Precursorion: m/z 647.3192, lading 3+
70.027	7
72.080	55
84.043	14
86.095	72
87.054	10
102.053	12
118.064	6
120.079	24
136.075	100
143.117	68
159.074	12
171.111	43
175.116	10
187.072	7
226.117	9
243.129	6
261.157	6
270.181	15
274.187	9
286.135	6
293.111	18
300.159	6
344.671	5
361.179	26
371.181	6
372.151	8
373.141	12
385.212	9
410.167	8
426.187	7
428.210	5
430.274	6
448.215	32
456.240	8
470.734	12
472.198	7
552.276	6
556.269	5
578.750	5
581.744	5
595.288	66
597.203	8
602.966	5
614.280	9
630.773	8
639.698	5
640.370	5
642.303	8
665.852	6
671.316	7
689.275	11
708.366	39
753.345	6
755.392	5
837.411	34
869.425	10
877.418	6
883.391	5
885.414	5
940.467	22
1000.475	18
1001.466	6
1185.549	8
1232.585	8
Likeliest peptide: AVVDAGEINAYEIFSGER, almost certain, 99%
Modifications: none | Elemental formula: C85H130N22O30 | Calculated mass: 1938.9323 Da | Intensity explained: 75% | Backbone bonds with an ion: 14 of 17 | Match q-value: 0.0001 | Taxon: Haloferax mediterranei | Measured neutral mass: 1938.936 Da
Labelled peaks: 136.075 imm. Y; 86.095 imm. L/I; 143.117 a2; 595.288 y5; 72.080 imm. V; 171.111 b2; 708.366 y6; 837.411 y7; 448.215 y4; 361.179 y3; 120.079 imm. F; 940.467 b10; 1000.475 y8; 293.111 internal YE; 270.181 b3; 84.043 imm. E-H2O; 87.054 imm. N; 869.425 b9; 175.116 y1; 385.212 b4; 1232.585 b12; 642.303 b7; 1185.549 y10; 456.240 b5; 187.072 internal DA; 261.157 internal IF; 885.414 y16(2+); 428.210 internal EINA; 755.392 b8

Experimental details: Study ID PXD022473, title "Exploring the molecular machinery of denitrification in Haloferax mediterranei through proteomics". Sample from Haloferax mediterranei ATCC 33500. Conditions of this sample: strain: R-4 (ATCC 33500); material: membrane fraction (detergent micelles); genotype: wild type; treatment: anaerobic with 50 mM nitrate (denitrifying); time: 6 days anaerobic incubation; medium: 20% salt water with 0.5% yeast extract; extract: Triton X-100 solubilised membrane proteins; method: reversed-phase peptide LC, positive ESI QTOF, Auto MS/MS. Protease used: trypsin. Ion dissociation was performed by CID.